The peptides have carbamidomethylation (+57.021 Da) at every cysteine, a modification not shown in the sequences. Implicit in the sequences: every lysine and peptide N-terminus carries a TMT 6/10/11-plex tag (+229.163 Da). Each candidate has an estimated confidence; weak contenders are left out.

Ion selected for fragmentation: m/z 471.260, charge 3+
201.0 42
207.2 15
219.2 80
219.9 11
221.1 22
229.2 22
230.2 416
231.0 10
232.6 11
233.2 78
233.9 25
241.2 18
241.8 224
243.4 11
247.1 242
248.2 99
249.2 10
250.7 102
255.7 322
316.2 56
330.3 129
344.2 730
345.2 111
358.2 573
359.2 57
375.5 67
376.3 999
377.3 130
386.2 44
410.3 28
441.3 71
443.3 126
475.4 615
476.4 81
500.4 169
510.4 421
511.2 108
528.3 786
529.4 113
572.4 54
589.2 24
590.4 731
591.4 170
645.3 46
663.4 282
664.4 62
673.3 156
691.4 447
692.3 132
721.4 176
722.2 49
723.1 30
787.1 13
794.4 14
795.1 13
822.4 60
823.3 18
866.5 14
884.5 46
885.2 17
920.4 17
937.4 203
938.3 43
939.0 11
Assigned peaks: 376.3 y1 +K | 475.4 y2 +V | 590.4 y3 +D | 721.4 y4 +M | 884.5 y5 +Y | 344.2 b1 +N | 441.3 b2 +P | 528.3 b3 +S | 691.4 b4 +Y | 822.4 b5 +M | 937.4 b6 +D | 358.2 y1-H2O | 572.4 y3-H2O | 316.2 a1 | 500.4 a3 | 359.2 y1-H2O isotope | 377.3 y1 isotope | 476.4 y2 isotope | 529.4 b3 isotope | 591.4 y3 isotope | 692.3 b4 isotope | 722.2 y4 isotope | 823.3 b5 isotope | 938.3 b6 isotope
Peptide: NPSYMDVK
How sure: 0.99
Share of listed intensity explained: 65%; Backbone bonds with an ion: 7 of 7; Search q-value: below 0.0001; Protein match: Microsomal triglyceride transfer protein large subunit (Mttp, O08601); Residues: 550-557; Stretches of unproven order: none

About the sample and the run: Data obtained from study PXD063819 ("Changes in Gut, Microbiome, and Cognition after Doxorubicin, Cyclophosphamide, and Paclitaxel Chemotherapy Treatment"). The sample under study is from Mus musculus. Mice were treated with chemotherapy (doxorubicin, cyclophosphamide and paclitaxel) to relate intestinal inflammation, gut microbiome changes and cognitive changes. Proteins were quantified in one TMT multiplex combining treated and control samples, split into basic-pH super-fractions. Protein digestion was performed with trypsin. Tandem mass spectra were obtained on Orbitrap Eclipse. Fragment masses are of low resolution, good to about 0.5 m/z.